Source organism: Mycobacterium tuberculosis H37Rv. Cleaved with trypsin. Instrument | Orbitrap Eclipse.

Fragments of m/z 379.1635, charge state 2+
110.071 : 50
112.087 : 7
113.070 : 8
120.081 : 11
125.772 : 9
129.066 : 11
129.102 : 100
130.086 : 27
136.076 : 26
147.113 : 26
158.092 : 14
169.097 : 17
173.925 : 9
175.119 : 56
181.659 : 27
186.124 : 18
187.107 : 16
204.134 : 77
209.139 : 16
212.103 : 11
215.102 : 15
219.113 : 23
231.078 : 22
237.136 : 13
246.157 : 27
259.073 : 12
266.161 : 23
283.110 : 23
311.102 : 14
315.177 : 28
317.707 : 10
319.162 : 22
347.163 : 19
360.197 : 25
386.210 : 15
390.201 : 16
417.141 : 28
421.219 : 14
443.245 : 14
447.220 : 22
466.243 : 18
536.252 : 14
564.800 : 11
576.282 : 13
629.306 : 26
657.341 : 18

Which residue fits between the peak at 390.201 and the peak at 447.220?
The two peaks differ by 57.019; this matches glycine (G), residue mass 57.021.

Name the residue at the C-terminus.
Lysine [K].

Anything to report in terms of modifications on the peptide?
Yes: oxidation on M1.

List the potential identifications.
M(+15.99)YGADGK (secure, 99%)

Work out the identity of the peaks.
147.113 is y1 +K | 204.134 is y2 +G | 319.162 is y3 +D | 390.201 is y4 +A | 447.220 is y5 +G | 129.102 is y1-H2O | 130.086 is y1-NH3 | 186.124 is y2-H2O | 187.107 is y2-NH3 | 283.110 is a2 | 347.163 is p-CH4SO 2+ | 136.076 is immonium Y